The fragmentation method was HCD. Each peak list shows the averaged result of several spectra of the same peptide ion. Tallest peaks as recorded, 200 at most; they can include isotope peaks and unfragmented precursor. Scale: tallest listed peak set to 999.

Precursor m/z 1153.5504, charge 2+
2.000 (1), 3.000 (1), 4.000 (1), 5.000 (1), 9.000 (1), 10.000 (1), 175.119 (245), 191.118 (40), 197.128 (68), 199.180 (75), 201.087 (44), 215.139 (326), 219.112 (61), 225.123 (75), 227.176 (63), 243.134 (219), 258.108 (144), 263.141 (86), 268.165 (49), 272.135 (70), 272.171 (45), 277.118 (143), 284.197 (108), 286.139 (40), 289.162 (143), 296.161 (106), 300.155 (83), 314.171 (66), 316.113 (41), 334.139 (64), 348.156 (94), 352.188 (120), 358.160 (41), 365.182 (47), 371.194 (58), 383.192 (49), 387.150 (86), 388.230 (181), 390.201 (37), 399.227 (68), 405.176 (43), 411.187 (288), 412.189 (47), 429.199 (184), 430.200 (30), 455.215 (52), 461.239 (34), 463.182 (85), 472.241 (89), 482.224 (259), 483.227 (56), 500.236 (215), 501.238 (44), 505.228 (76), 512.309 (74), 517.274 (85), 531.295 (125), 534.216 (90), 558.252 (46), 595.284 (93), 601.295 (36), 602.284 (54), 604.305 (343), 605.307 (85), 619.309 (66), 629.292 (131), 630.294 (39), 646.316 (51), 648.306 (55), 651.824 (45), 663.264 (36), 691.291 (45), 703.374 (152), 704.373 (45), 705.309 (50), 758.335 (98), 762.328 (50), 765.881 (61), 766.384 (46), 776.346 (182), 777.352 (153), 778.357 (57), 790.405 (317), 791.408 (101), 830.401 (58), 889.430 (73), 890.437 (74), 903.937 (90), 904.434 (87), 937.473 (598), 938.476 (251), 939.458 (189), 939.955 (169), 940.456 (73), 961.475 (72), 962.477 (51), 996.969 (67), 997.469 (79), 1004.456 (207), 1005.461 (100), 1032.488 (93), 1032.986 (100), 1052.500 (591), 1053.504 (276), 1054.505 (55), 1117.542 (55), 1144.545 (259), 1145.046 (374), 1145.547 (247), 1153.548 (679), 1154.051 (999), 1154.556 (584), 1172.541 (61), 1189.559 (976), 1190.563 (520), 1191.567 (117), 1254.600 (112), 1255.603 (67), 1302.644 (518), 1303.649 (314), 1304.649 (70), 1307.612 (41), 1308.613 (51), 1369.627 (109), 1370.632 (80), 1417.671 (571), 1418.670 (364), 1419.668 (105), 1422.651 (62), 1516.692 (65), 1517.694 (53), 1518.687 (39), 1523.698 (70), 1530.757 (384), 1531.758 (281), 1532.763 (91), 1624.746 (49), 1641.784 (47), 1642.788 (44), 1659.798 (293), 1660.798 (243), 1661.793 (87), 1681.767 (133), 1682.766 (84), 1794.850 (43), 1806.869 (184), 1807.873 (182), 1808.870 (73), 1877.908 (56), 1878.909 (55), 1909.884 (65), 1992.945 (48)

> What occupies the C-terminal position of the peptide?
R, arginine.

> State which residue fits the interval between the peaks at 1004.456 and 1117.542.
The gap equals 113.086 and corresponds to leucine or isoleucine (L/I), which has a residue mass of 113.084.

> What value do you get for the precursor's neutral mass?
Result 2305.086 Da; calc: (m/z − 1.00728) × 2.

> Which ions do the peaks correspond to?
| m/z | ion |
|---|---|
| 1154.05 | parent 2+ M+1 |
| 1189.56 | y10 |
| 1153.55 | parent 2+ |
| 937.47 | y8 |
| 1052.50 | y9 |
| 1154.56 | parent 2+ M+2 |
| 1417.67 | y12 |
| 1190.56 | y10 M+1 |
| 1302.64 | y11 |
| 1530.76 | y13 |
| 1145.05 | parent-H2O 2+ M+1 |
| 1418.67 | y12 M+1 |
| 604.31 | y5 |
| 215.14 | a2 |
| 790.41 | y7 |
| 1303.65 | y11 M+1 |
| 1659.80 | y14 |
| 411.19 | b4-H2O |
| 1531.76 | y13 M+1 |
| 1053.50 | y9 M+1 |
| 482.22 | b5-H2O |
| 1144.55 | parent-H2O 2+ |
| 938.48 | y8 M+1 |
| 1145.55 | parent-H2O 2+ M+2 |
| 175.12 | y1 |
| 1660.80 | y14 M+1 |
| 243.13 | b2 |
| 500.24 | b5 |
| 1004.46 | b9 |
| 939.46 | y16 2+ |
| 1806.87 | y15 |
| 429.20 | b4 |
| 776.35 | b7 |
| 1807.87 | y15 M+1 |
| 388.23 | y3 |
| 939.96 | y16 2+ M+1 |
| 777.35 | b7 M+1 |
| 703.37 | y6 |
| 258.11 | internal ADA |
| 277.12 | internal FE |
| 289.16 | y2 |
| 629.29 | b6-H2O |
| 1191.57 | y10 M+2 |
| 1254.60 | b11 |
| 1369.63 | b12 |
| 296.16 | b3-H2O |
| 1419.67 | y12 M+2 |
| 791.41 | y7 M+1 |
| 1005.46 | b9 M+1 |
| 1032.99 | y18 2+ M+1 |
| 758.34 | b7-H2O |
| 348.16 | internal AFE |
| 595.28 | y10 2+ |
| 1032.49 | y18 2+ |
| 1532.76 | y13 M+2 |
| 903.94 | y15 2+ |
| 472.24 | a5 |
| 904.43 | y15 2+ M+1 |
| 1661.79 | y14 M+2 |
| 463.18 | internal DAFE |
| 517.27 | y4 |
| 605.31 | y5 M+1 |
| 300.16 | internal LAD |
| 1370.63 | b12 M+1 |
| 997.47 | y17 2+ M+1 |
| 505.23 | internal FELD |
| 225.12 | b2-H2O |
| 890.44 | b8 M+1 |
| 940.46 | y16 2+ M+2 |
| 889.43 | b8 |
| 1808.87 | y15 M+2 |
| 1304.65 | y11 M+2 |
| 272.14 | y2-NH3 |
| 1255.60 | b11 M+1 |
| 996.97 | y17 2+ |
| 314.17 | b3 |
| 1516.69 | b13 |
| 334.14 | internal DAF |
| 1172.54 | y10-NH3 |
| 765.88 | y13 2+ |
| 219.11 | internal AF |
| 830.40 | y14 2+ |
| 371.19 | internal LADA |
| 778.36 | b7 M+2 |
| 483.23 | b5-H2O M+1 |
| 1877.91 | y16 |
| 1878.91 | y16 M+1 |
| 1117.54 | b10 |
| 1054.51 | y9 M+2 |
| 1517.69 | b13 M+1 |
| 1992.95 | y17 |
| 1641.78 | y14-H2O |
| 412.19 | b4-H2O M+1 |
| 766.38 | y13 2+ M+1 |
| 704.37 | y6 M+1 |
| 651.82 | y11 2+ |
| 1642.79 | y14-H2O M+1 |
| 501.24 | b5 M+1 |
| 405.18 | internal ADAF |
| 358.16 | internal ELD |
| 191.12 | internal AF-CO |
| 630.29 | b6-H2O M+1 |
| 1518.69 | b13 M+2 |
| 390.20 | internal FEL |
| 461.24 | internal AFEL |
| 430.20 | internal SEVN |

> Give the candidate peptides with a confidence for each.
ELADAFELDIHDFSVSEVNR - 0.99

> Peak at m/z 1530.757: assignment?
Peak at m/z 1530.757, assigned y13: the last 13 residues (LDIHDFSVSEVNR), charge 1+.

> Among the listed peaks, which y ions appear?
y1, y2, y3, y4, y5, y6, y7, y8, y9, y10, y11, y12, y13, y14, y15, y16, y17 and y18.

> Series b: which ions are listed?
b2, b3, b4, b5, b7, b8, b9, b10, b11, b12 and b13.

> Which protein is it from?
Uncharacterized protein YodD (yodD, P64519), residues 56 to 75.